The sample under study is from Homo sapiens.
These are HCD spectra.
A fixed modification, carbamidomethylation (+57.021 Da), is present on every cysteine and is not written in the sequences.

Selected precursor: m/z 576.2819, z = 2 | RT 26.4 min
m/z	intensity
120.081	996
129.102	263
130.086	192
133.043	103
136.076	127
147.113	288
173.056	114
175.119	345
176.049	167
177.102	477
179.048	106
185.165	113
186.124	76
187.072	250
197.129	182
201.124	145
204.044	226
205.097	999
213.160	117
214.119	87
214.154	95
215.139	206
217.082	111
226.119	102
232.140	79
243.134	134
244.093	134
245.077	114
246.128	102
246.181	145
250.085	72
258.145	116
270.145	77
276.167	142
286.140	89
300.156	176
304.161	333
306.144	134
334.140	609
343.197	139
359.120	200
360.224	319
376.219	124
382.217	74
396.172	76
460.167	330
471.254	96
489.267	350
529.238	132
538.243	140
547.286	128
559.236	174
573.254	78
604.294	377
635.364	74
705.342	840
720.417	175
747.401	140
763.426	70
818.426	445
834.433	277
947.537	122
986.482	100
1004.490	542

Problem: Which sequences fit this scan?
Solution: FGELTDENVK
Chance of being right: 99%
Alternatives: -

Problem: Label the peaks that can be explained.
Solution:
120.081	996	immonium F
129.102	263	y1-H2O
130.086	192	y1-NH3
133.043	103	unknown
136.076	127	unknown
147.113	288	y1
173.056	114	unknown
175.119	345	unknown
176.049	167	unknown
177.102	477	a2
179.048	106	unknown
185.165	113	unknown
186.124	76	NV-CO internal
187.072	250	GE internal
197.129	182	LT-H2O internal
201.124	145	unknown
204.044	226	unknown
205.097	999	b2
213.160	117	unknown
214.119	87	NV internal
214.154	95	unknown
215.139	206	LT internal
217.082	111	TD internal
226.119	102	unknown
232.140	79	unknown
243.134	134	EL internal
244.093	134	EN internal
245.077	114	DE internal
246.128	102	unknown
246.181	145	y2
250.085	72	unknown
258.145	116	unknown
270.145	77	unknown
276.167	142	unknown
286.140	89	unknown
300.156	176	GEL internal
304.161	333	unknown
306.144	134	a3
334.140	609	b3
343.197	139	y3-NH3
359.120	200	DEN internal
360.224	319	y3
376.219	124	unknown
382.217	74	unknown
396.172	76	unknown
460.167	330	TDEN internal
471.254	96	y4-H2O
489.267	350	y4
529.238	132	unknown
538.243	140	unknown
547.286	128	unknown
559.236	174	unknown
573.254	78	unknown
604.294	377	y5
635.364	74	unknown
705.342	840	y6
720.417	175	unknown
747.401	140	unknown
763.426	70	unknown
818.426	445	y7
834.433	277	unknown
947.537	122	unknown
986.482	100	y9-H2O
1004.490	542	y9

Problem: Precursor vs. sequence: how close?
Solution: -1.2 ppm, based on a calculated m/z of 576.2826.

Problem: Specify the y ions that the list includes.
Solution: y1, y2, y3, y4, y5, y6, y7 and y9.

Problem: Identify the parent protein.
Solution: Vacuolar protein sorting-associated protein VTA1 homolog (VTA1, Q9NP79), residues 131 to 140.